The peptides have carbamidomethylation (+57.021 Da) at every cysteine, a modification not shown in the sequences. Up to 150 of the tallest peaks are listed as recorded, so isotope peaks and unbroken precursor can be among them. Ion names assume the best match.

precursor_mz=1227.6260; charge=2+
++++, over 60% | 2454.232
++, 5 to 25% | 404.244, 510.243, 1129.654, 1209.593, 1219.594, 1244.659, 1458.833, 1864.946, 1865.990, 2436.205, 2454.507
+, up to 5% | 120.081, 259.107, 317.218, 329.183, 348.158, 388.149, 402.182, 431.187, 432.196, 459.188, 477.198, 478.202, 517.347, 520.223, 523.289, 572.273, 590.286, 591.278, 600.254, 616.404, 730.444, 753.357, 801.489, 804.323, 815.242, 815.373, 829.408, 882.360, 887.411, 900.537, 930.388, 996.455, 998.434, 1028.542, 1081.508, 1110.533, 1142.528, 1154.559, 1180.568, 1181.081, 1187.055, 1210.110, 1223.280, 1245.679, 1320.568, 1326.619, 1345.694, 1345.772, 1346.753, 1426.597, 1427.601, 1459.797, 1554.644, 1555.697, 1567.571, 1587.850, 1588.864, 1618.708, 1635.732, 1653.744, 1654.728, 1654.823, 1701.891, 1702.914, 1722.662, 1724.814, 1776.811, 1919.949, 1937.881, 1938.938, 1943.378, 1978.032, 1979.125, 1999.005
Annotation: 317.218 y3 +AVK | 404.244 y4 +S | 616.404 y6 +VI | 730.444 y7 +N | 801.489 y8 +A | 900.537 y9 +V | 1129.654 y11 +TQ | 1244.659 y12 +D | 1458.833 y14 +LT | 1587.850 y15 +E | 1701.891 y16 +N | 1864.946 y17 +Y | 1978.032 y18 +I | 477.198 b4 | 590.286 b5 +I | 753.357 b6 +Y | 1653.744 b14 | 1724.814 b15 +A | 1937.881 b17 +NV | 259.107 b2-H2O | 388.149 b3-H2O | 459.188 b4-H2O | 572.273 b5-H2O | 1635.732 b14-H2O | 2454.232 parent | 329.183 internal-TQV | 120.081 imm(F) | 478.202 b4 isotope | 1588.864 y15 isotope
Call: EFEAIYNELTDTQVANVISAVK
Match probability: 0.99
Next best: none in contention
Mods: none
Monoisotopic mass: 2453.2326 Da
Error: +2.0 ppm
Explained intensity: 56%
Bond coverage: 14 of 21
Residues the ladder does not order: E1-A4, L9-T10, T12-Q13, A20-K22

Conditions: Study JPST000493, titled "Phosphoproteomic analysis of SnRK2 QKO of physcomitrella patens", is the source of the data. Sample conditions: organism: Physcomitrella patens. Proteins were proteolysed with trypsin. Spectra from TripleTOF 5600.